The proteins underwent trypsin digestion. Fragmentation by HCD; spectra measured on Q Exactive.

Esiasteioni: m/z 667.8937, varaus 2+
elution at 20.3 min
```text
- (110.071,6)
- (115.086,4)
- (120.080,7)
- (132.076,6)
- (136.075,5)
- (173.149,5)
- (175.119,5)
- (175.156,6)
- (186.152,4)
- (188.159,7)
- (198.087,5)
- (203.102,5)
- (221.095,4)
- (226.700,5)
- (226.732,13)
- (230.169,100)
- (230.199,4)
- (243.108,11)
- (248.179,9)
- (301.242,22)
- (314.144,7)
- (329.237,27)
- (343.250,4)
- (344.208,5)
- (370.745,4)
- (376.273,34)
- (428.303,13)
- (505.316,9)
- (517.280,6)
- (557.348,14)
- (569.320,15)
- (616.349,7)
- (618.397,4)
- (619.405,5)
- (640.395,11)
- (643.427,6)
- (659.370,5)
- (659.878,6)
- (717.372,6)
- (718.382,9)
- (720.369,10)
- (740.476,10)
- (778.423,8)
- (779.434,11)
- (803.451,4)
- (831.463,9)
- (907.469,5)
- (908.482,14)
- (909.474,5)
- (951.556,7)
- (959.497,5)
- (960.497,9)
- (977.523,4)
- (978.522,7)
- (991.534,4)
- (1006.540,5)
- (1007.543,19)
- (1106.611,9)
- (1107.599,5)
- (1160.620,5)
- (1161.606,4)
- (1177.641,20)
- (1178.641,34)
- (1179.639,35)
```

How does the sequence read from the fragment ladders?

A precursor at m/z 667.8937 with charge 2+ means a neutral mass of 1333.773 Da.

We read the y series from the C-terminus, starting from water plus a proton (19.018):
y1 376.273: +357.255 = K(+229.16)
y2 505.316: +129.043 = E
y3 618.397: +113.081 = L/I
y4 778.423: +160.026 = C(+57.02)
y5 907.469: +129.046 = E
y6 1006.540: +99.071 = V
Subtract the last y ion from the whole peptide (MH+): 328.24 = V with the terminal +229.16

b ladder as read from the N-terminus, with a proton (1.007) as the base:
b1 329.237: +328.230 = V with the terminal +229.16
b2 428.303: +99.066 = V
b3 557.348: +129.045 = E
b4 717.372: +160.024 = C(+57.02)
b6 959.497: +242.125 = a gap that may be E + L/I (this step gives no order)
The last b ion falls 357.27 short of MH+ minus water, which corresponds to K(+229.16)

Peptide matched to the spectrum: [TMT6plex]-VVEC[Carbamidomethyl]LEK[TMT6plex], computed mass 1333.768 Da. Caveat: nothing in these steps tells L from I.

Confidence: 0.90
Matched peaks:
mz,ion
230.169,whole tag
376.273,y1
329.237,b1
301.242,a1
557.348,b3
428.303,b2
505.316,y2
778.423,y4
717.372,b4
659.878,precursor-NH3++ isotope
959.497,b6
1006.540,y6
907.469,y5
659.370,precursor-NH3++
618.397,y3